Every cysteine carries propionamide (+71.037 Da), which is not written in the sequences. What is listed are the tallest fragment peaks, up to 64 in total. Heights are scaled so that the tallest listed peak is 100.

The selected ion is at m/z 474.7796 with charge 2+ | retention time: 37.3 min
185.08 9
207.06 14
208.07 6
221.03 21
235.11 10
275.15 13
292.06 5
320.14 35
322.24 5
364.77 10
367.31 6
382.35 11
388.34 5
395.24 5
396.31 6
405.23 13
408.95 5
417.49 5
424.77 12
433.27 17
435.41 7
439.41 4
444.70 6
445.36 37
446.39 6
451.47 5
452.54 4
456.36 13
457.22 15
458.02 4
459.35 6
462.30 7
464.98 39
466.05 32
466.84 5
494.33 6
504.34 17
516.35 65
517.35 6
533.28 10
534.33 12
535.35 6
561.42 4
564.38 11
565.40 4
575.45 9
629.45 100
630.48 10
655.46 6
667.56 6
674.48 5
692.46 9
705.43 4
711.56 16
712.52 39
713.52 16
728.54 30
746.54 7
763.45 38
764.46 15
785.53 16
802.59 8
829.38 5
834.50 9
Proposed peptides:
1) YGVLAGLQK: 99%
PTMs: none | Matched intensity: 46% | Bond coverage: 8 of 8 | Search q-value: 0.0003 | Neutral mass: 947.545 Da | Order not shown by the fragments: none
Peak annotations:
221.03 b_2+
275.15 y_2+
320.14 b_3+
364.77 y_7++
388.34 y_3+
433.27 b_4+
445.36 y_4+
446.39 y_4+ isotope
504.34 b_5+
516.35 y_5+
517.35 y_5+ isotope
561.42 b_6+
629.45 y_6+
630.48 y_6+ isotope
674.48 b_7+
728.54 y_7+
785.53 y_8+
802.59 b_8+

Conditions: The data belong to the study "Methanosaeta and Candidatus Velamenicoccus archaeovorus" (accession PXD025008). The proteins were cleaved with trypsin. Setup: LTQ Orbitrap Velos, CID. MS2 resolution: low (0.5 m/z tolerance).